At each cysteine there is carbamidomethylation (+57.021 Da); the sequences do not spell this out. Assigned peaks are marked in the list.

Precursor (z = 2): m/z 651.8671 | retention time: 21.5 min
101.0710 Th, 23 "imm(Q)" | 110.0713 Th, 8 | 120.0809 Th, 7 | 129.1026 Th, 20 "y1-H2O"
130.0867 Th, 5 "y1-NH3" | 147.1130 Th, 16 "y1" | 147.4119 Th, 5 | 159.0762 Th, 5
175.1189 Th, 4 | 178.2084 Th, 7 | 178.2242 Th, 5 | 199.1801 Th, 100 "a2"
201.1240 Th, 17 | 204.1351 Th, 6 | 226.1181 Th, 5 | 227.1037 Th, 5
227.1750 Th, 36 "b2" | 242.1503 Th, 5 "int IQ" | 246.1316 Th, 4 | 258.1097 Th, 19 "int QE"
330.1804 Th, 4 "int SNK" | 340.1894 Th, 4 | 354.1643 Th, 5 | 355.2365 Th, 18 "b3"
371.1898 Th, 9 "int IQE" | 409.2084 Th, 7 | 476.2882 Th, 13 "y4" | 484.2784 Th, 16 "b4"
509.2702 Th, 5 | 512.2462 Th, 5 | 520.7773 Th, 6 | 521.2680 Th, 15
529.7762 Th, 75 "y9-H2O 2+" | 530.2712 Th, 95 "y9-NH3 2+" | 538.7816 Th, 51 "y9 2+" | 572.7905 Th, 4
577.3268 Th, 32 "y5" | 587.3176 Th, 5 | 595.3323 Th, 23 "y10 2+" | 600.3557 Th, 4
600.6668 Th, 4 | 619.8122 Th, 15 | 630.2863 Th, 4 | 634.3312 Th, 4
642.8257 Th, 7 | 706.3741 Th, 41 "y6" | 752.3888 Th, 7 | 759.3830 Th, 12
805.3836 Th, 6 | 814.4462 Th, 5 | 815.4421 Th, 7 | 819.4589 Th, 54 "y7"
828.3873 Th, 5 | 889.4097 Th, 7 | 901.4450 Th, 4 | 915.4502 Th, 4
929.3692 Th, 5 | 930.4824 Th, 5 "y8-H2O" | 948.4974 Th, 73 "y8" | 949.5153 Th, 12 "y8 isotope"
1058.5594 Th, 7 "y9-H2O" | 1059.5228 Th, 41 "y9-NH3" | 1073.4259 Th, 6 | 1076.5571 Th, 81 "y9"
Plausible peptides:
1) LIQELETSNKK (0.99)
PTMs: none | Monoisotopic mass: 1301.7191 Da | Cleavages seen: 8 of 10 | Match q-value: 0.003 | Measured neutral mass: 1301.720 Da | Order taken from the database: S8-K10

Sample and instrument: Conditions of this sample: run type: standard; material: synthetic tryptic peptide pool. Mass spectrometer Orbitrap Fusion ETD, fragmentation HCD. These are synthetic peptides, not a digest.